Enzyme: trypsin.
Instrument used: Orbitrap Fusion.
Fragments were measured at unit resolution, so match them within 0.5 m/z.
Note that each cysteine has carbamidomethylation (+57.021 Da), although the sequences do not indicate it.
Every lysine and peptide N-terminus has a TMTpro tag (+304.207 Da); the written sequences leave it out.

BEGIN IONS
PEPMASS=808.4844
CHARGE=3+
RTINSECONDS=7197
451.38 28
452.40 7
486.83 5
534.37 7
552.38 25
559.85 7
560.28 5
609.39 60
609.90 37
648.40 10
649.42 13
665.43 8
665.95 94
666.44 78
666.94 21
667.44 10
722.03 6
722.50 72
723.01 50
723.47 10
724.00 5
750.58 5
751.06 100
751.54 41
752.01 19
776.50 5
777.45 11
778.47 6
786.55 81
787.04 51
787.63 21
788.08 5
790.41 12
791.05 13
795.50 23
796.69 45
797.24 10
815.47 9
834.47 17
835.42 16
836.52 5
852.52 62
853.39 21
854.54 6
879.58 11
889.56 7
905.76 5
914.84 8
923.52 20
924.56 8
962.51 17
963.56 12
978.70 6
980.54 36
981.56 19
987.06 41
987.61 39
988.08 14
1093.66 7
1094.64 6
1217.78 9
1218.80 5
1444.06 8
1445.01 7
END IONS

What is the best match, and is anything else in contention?
SIASLLTQVLLGAGENTK (99%)

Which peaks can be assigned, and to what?
* 451.38 = y1
* 452.40 = y1 M+1
* 534.37 = y2-H2O
* 552.38 = y2
* 559.85 = b8²⁺
* 609.39 = b9²⁺
* 648.40 = y3-H2O
* 649.42 = y3-NH3
* 665.95 = b10²⁺
* 666.44 = y3
* 722.50 = b11²⁺
* 751.06 = b12²⁺
* 776.50 = b5
* 777.45 = y4-H2O or b13-H2O²⁺
* 786.55 = b13²⁺
* 795.50 = y4
* 815.47 = b14²⁺ or y13-H2O²⁺
* 834.47 = y5-H2O
* 852.52 = y5
* 853.39 = y5 M+1
* 879.58 = b15²⁺
* 889.56 = b6
* 923.52 = y6
* 962.51 = y7-H2O
* 980.54 = y7
* 981.56 = y7 M+1
* 987.06 = b17²⁺
* 1093.66 = y8
* 1094.64 = y8 M+1
* 1217.78 = b9
* 1218.80 = b9 M+1
* 1444.06 = b11
* 1445.01 = b11 M+1